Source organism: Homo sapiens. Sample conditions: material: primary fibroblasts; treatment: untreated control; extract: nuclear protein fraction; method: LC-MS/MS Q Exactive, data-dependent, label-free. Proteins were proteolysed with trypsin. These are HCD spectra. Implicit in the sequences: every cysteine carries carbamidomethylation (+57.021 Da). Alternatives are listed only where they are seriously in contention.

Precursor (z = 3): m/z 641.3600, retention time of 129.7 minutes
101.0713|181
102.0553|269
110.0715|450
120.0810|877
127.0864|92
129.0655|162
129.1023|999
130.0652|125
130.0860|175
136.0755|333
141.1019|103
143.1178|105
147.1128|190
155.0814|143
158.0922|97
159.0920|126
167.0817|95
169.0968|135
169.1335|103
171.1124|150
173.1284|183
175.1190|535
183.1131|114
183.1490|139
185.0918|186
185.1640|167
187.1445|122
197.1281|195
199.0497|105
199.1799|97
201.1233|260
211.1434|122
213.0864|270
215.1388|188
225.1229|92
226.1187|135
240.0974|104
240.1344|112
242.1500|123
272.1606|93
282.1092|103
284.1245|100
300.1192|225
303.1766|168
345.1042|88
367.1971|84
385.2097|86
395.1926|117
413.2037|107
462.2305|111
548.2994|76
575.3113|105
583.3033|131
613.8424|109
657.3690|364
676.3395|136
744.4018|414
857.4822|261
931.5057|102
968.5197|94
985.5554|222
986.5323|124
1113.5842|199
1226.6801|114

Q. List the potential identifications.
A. IPDSIAVIQQLSPKEQR, very high

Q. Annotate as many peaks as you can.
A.
mz,ion
101.0713,Imm-Q
102.0553,Imm-E
158.0922,y1-NH3
175.1190,y1
183.1490,a2
211.1434,b2
272.1606,internal SIA
282.1092,internal PDS-H2O
300.1192,internal PDS
303.1766,y2
385.2097,a4
395.1926,b4-H2O
413.2037,b4
548.2994,y9-H2O^2+
583.3033,internal PDSIAV
613.8424,y10^2+
657.3690,y5
744.4018,y6
857.4822,y7
968.5197,y8-NH3
985.5554,y8
1113.5842,y9
1226.6801,y10

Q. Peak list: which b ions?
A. b2 and b4.

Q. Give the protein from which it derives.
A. Sterile alpha motif domain-containing protein 9 (SAMD9, Q5K651), residues 847 to 863.

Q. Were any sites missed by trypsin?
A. Missed sites: 1, after K14.